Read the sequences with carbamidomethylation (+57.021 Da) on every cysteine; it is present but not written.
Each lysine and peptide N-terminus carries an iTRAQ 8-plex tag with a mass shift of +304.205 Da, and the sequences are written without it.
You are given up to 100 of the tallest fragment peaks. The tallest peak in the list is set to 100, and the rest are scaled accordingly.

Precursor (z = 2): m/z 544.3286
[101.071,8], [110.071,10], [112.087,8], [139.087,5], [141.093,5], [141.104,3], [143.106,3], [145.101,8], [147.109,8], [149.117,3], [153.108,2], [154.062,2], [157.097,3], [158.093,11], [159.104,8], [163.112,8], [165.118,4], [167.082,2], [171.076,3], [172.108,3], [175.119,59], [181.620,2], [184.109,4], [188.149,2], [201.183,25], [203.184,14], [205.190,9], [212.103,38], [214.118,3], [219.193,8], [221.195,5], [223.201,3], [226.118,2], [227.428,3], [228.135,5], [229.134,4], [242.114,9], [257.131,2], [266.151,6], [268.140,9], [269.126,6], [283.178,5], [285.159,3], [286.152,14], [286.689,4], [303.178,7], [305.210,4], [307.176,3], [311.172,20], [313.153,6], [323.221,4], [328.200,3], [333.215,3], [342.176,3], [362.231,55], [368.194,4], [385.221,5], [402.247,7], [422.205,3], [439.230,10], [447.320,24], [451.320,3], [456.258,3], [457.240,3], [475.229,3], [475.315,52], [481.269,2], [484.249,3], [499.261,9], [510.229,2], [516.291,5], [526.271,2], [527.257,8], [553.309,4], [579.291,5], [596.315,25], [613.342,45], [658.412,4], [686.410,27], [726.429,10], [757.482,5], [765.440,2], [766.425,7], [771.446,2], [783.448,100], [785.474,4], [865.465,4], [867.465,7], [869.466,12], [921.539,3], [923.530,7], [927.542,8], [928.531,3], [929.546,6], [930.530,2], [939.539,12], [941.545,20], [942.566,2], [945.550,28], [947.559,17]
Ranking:
  GLPNVQR | 0.99
Modifications: only the fixed ones; Mass error: -2.4 ppm; Explained intensity: 43%
Peaks accounted for: 175.119 (y1 +R) | 303.178 (y2 +Q) | 402.247 (y3 +V) | 516.291 (y4 +N) | 613.342 (y5 +P) | 307.176 (y5++) | 726.429 (y6 +L) | 362.231 (b1 +G) | 475.315 (b2 +L) | 686.410 (b4 +PN) | 785.474 (b5 +V) | 158.093 (y1-NH3) | 286.152 (y2-NH3) | 385.221 (y3-NH3) | 499.261 (y4-NH3) | 596.315 (y5-NH3) | 447.320 (a2) | 311.172 (PNV internal) | 342.176 (NVQ internal) | 439.230 (PNVQ internal) | 101.071 (immonium Q) | 112.087 (immonium R-NH3) | 305.210 (cleaved tag)

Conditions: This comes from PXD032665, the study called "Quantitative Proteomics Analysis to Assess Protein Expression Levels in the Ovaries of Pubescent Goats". Sampled organism(s): Capra hircus. Experimental condition: strain: Anhui white goat; material: ovary; itraq mix: prepubertal and pubertal ovaries. Proteins were digested with trypsin. Spectra were acquired on Q Exactive HF.